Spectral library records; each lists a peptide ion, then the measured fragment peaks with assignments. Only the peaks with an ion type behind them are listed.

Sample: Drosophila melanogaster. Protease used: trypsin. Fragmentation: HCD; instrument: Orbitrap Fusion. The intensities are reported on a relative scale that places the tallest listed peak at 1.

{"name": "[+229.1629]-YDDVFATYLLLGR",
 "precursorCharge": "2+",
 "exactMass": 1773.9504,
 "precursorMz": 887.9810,
 "data": {"120.081": [0.126, "F immonium"], "136.075": [0.364, "Y immonium"], "158.092": [0.075, "y1-NH3+"], "175.118": [0.285, "y1+"], "215.113": [0.092, "y2-NH3+"], "227.175": [0.033, "int(LL)"], "230.169": [0.799, "intact tag"], "232.140": [0.117, "y2+"], "237.123": [0.033, "int(TY-CO)"], "265.117": [0.030, "int(TY)"], "277.154": [0.035, "int(YL)"], "328.197": [0.094, "y3-NH3+"], "345.224": [0.058, "y3+"], "365.237": [0.160, "a1+"], "378.201": [0.066, "int(TYL)"], "393.232": [0.210, "b1+"], "458.307": [0.098, "y4+"], "508.259": [0.365, "b2+"], "571.390": [0.058, "y5+"], "623.286": [1.000, "b3+"], "722.354": [0.402, "b4+"], "734.453": [0.105, "y6+"], "835.503": [0.111, "y7+"], "869.422": [0.362, "b5+"], "878.971": [0.033, "prec-H2O++"], "879.472": [0.064, "prec-NH3++"], "906.539": [0.117, "y8+"], "912.460": [0.029, "a6+"], "940.460": [0.319, "b6+"], "1023.496": [0.336, "b7-H2O+"], "1041.506": [0.321, "b7+"], "1053.606": [0.231, "y9+"], "1152.674": [0.620, "y10+"], "1176.567": [0.033, "a8+"], "1186.560": [0.118, "b8-H2O+"], "1204.567": [0.214, "b8+"], "1267.699": [0.338, "y11+"], "1317.650": [0.176, "b9+"], "1382.729": [0.200, "y12+"]}}
Confidence: secure, 99%

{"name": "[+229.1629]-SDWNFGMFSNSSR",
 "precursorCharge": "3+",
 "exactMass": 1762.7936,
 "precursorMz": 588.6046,
 "data": {"120.081": [1.000, "F immonium"], "158.092": [0.049, "y1-NH3+"], "159.091": [0.082, "W immonium"], "175.119": [0.117, "y1+"], "202.082": [0.051, "int(SN)"], "205.097": [0.020, "int(FG)"], "207.112": [0.035, "int(FS-CO)"], "230.170": [0.113, "intact tag"], "235.107": [0.034, "int(FS)"], "245.124": [0.041, "y2-NH3+"], "262.150": [0.044, "y2+"], "289.113": [0.019, "int(SNS)"], "317.201": [0.051, "b1+"], "332.156": [0.042, "y3-NH3+"], "349.182": [0.060, "y3+"], "432.228": [0.622, "b2+"], "446.198": [0.053, "y4-NH3+"], "463.225": [0.150, "y4+"], "532.246": [0.031, "y5-H2O+"], "533.230": [0.048, "y5-NH3+"], "550.257": [0.493, "y5+"], "590.312": [0.076, "a3+"], "618.307": [0.224, "b3+"], "679.315": [0.056, "y6-H2O+"], "680.299": [0.031, "y6-NH3+"], "697.325": [0.577, "y6+"], "704.355": [0.153, "a4+"], "732.350": [0.769, "b4+"], "828.365": [0.167, "y7+"], "851.423": [0.072, "a5+"], "867.378": [0.025, "y8-H2O+"], "879.418": [0.069, "b5+"], "885.386": [0.344, "y8+"], "919.413": [0.102, "b6-NH3+"], "936.439": [0.260, "b6+"], "1032.455": [0.047, "y9+"], "1039.484": [0.022, "a7+"], "1040.488": [0.024, "a7+ M+1"], "1067.479": [0.034, "b7+"], "1068.482": [0.038, "b7+ M+1"]}}
Confidence: secure, 99%

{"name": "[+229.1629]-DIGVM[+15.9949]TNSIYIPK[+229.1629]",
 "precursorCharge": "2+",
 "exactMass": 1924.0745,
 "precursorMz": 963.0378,
 "data": {"136.075": [0.043, "Y immonium"], "230.169": [0.424, "intact tag"], "317.201": [0.033, "a1+"], "345.196": [0.266, "b1+"], "376.274": [0.173, "y1+"], "430.285": [0.111, "a2+"], "458.280": [0.102, "b2+"], "473.327": [1.000, "y2+"], "515.301": [0.163, "b3+"], "586.374": [0.232, "a4+"], "586.410": [0.115, "y3+"], "614.369": [0.222, "b4+"], "697.407": [0.082, "b5-CH4SO+"], "749.473": [0.078, "y4+"], "761.404": [0.050, "b5+"], "798.454": [0.031, "b6-CH4SO+"], "862.451": [0.026, "b6+"], "912.495": [0.057, "b7-CH4SO+"], "931.043": [0.171, "prec-CH4SO++"], "949.589": [0.017, "y6+"], "976.493": [0.029, "b7+"], "999.528": [0.129, "b8-CH4SO+"], "1045.513": [0.036, "b8-H2O+"], "1063.524": [0.063, "b8+"], "1063.627": [0.039, "y7+"], "1112.611": [0.101, "b9-CH4SO+"], "1158.597": [0.023, "b9-H2O+"], "1176.609": [0.052, "b9+"], "1275.675": [0.145, "b10-CH4SO+"], "1339.672": [0.050, "b10+"], "1388.756": [0.057, "b11-CH4SO+"]}}
Confidence: probable, 90%

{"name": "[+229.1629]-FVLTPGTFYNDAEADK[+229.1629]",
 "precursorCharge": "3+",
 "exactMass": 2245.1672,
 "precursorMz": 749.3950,
 "data": {"120.081": [0.301, "F immonium"], "136.075": [0.250, "Y immonium"], "155.081": [0.073, "int(PG)"], "159.076": [0.051, "int(GT)"], "230.170": [0.556, "intact tag"], "238.118": [0.173, "int(TPG-H2O)"], "256.128": [0.086, "int(TPG)"], "376.275": [0.639, "y1+"], "377.237": [0.179, "b1+"], "476.306": [0.331, "b2+"], "491.301": [0.261, "y2+"], "562.338": [0.491, "y3+"], "589.389": [0.501, "b3+"], "662.442": [0.067, "a4+"], "672.426": [0.154, "b4-H2O+"], "673.371": [0.085, "y4-H2O+"], "690.437": [1.000, "b4+"], "691.381": [0.429, "y4+"], "762.417": [0.309, "y5+"], "844.511": [0.118, "b6+"], "877.445": [0.230, "y6+"], "917.564": [0.057, "a7+"], "927.548": [0.215, "b7-H2O+"], "945.558": [0.217, "b7+"], "974.459": [0.055, "y7-NH3+"], "991.487": [0.174, "y7+"], "1092.627": [0.111, "b8+"]}}
Confidence: secure, 99%

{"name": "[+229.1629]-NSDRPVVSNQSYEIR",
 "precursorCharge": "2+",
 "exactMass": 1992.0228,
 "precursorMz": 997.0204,
 "data": {"136.076": [0.075, "Y immonium"], "158.092": [0.093, "y1-NH3+"], "175.119": [0.610, "y1+"], "230.170": [0.637, "intact tag"], "271.176": [0.111, "y2-NH3+"], "288.202": [0.752, "y2+"], "344.212": [0.162, "b1+"], "431.244": [0.068, "b2+"], "546.271": [0.532, "b3+"], "646.337": [0.102, "y11++"], "663.850": [0.089, "b10++"], "667.339": [0.070, "y5+"], "685.344": [0.153, "b4-NH3+"], "698.359": [0.087, "b11-H2O++"], "702.371": [0.188, "b4+"], "707.365": [0.213, "b11++"], "715.872": [0.078, "y12-NH3++"], "724.384": [0.452, "y12++"], "788.896": [0.104, "b12++"], "853.419": [0.346, "b13++"], "881.465": [0.133, "b6-NH3+"], "909.442": [0.091, "y7+"], "979.452": [0.087, "y8-NH3+"], "980.534": [0.096, "b7-NH3+"], "988.010": [0.208, "prec-H2O++"], "988.504": [1.000, "prec-NH3++"], "1095.541": [0.093, "y9+"], "1291.660": [0.630, "y11+"], "1413.719": [0.075, "b11+"], "1430.736": [0.135, "y12-NH3+"], "1677.832": [0.192, "a13+"], "1705.828": [0.205, "b13+"]}}
Confidence: secure, 99%

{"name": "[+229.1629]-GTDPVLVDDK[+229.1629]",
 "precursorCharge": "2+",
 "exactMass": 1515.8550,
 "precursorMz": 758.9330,
 "data": {"169.133": [0.015, "int(PV-CO)"], "197.128": [0.025, "int(PV)"], "230.170": [0.330, "intact tag"], "259.196": [0.017, "a1+"], "287.191": [0.044, "b1+"], "310.212": [0.028, "int(PVL)"], "360.243": [0.044, "a2+"], "376.275": [0.359, "y1+"], "388.238": [0.067, "b2+"], "485.255": [0.022, "b3-H2O+"], "491.301": [0.228, "y2+"], "503.265": [1.000, "b3+"], "524.307": [0.011, "int(PVLVD)"], "600.318": [0.040, "b4+"], "606.328": [0.122, "y3+"], "671.391": [0.078, "a5+"], "699.386": [0.122, "b5+"], "705.396": [0.101, "y4+"], "749.928": [0.020, "prec-H2O++"], "784.475": [0.036, "a6+"], "812.470": [0.109, "b6+"], "818.480": [0.115, "y5+"], "883.543": [0.013, "a7+"], "911.538": [0.061, "b7+"], "917.549": [0.024, "y6+"], "996.590": [0.019, "y7-H2O+"], "1014.601": [0.400, "y7+"], "1026.565": [0.080, "b8+"], "1129.627": [0.018, "y8+"], "1141.591": [0.073, "b9+"]}}
Confidence: secure, 99%